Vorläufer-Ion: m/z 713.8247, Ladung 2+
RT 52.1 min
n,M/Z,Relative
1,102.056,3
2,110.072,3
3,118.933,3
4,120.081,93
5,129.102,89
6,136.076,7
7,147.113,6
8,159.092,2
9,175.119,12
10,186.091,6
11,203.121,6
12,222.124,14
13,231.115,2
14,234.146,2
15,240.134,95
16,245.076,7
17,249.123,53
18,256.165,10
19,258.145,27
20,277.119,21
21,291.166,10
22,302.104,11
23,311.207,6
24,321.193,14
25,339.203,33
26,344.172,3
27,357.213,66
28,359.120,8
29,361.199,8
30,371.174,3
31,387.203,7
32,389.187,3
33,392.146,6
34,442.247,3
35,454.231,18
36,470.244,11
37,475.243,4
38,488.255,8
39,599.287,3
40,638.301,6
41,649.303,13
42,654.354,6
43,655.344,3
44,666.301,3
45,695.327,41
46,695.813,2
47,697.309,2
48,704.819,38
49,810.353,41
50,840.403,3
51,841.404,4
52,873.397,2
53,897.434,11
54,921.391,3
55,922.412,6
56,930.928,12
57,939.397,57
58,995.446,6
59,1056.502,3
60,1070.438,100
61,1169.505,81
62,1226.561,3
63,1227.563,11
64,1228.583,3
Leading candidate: EKVMEDGYNWR (99%)
Chemical formula: C62H91N17O20S
Precursor mass error: +0.1 ppm
Cleavages seen: 10 of 10
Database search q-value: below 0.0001
Ion assignments: a1 = 102.056, immonium Y = 136.076, immonium W = 159.092, y1 = 175.119, VM-28 internal = 203.121, VM internal = 231.115, b2-18 = 240.134, ED internal = 245.076, b2 = 258.145, b3-18 = 339.203, y2-17 = 344.172, b3 = 357.213, y2 = 361.199, b4-18 = 470.244, y3 = 475.243, b4 = 488.255, b5-18 = 599.287, y4 = 638.301, y10^2+ = 649.303, y5 = 695.327, prec-18^2+ = 704.819, y6 = 810.353, y7-18 = 921.391, y7 = 939.397, y8 = 1070.438, y9 = 1169.505

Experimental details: Organism(s): Arabidopsis thaliana. Experimental condition: strain: Columbia-0; genotype: wild type. Protease for the digest: trypsin. The instrument in this experiment was Q Exactive HF; ions were fragmented by HCD.